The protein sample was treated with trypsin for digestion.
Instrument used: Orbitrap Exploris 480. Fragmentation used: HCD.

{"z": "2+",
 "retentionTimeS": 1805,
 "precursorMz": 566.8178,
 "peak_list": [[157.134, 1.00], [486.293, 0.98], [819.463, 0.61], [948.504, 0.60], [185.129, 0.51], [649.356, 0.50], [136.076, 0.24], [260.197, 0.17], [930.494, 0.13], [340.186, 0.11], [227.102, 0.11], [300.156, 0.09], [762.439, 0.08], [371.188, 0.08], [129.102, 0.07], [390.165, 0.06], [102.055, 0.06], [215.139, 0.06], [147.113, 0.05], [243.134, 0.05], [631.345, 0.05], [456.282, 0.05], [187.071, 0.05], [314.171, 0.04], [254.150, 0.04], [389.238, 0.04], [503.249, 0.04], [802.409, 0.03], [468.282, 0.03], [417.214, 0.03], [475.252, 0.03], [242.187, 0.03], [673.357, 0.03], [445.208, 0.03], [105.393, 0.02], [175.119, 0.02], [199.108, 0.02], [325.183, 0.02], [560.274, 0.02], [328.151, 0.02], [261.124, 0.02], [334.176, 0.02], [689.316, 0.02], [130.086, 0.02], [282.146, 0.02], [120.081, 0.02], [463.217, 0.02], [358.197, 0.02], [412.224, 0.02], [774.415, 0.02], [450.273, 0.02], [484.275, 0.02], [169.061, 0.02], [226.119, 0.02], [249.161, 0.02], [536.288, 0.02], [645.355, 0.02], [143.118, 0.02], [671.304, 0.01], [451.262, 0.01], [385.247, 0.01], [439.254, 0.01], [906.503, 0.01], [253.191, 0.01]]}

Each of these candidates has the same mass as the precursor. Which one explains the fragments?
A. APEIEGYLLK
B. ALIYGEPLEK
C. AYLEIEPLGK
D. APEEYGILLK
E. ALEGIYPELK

Answer: E
The b and y ions that match come to 2 for A, 5 for B, 1 for C, 2 for D and 12 for E.

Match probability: 99%
Peak identities:
102.055	immonium E
129.102	y(1)-H2O
130.086	y(1)-NH3
136.076	immonium Y
147.113	y(1)
157.134	a(2)
169.061	int EG-H2O
185.129	b(2)
187.071	int EG
199.108	int PE-CO
215.139	int LE-CO
227.102	int PE
242.187	y(2)-H2O
243.134	int LE
260.197	y(2)
261.124	int YP
282.146	int LEG-H2O
300.156	int LEG
314.171	b(3)
325.183	y(5)^2
334.176	int GIY
340.186	int PEL
389.238	y(3)
390.165	int YPE
456.282	a(5)
463.217	int EGIY
468.282	y(4)-H2O
484.275	b(5)
486.293	y(4)
503.249	int IYPE
631.345	y(5)-H2O
649.356	y(5)
762.439	y(6)
819.463	y(7)
930.494	y(8)-H2O
948.504	y(8)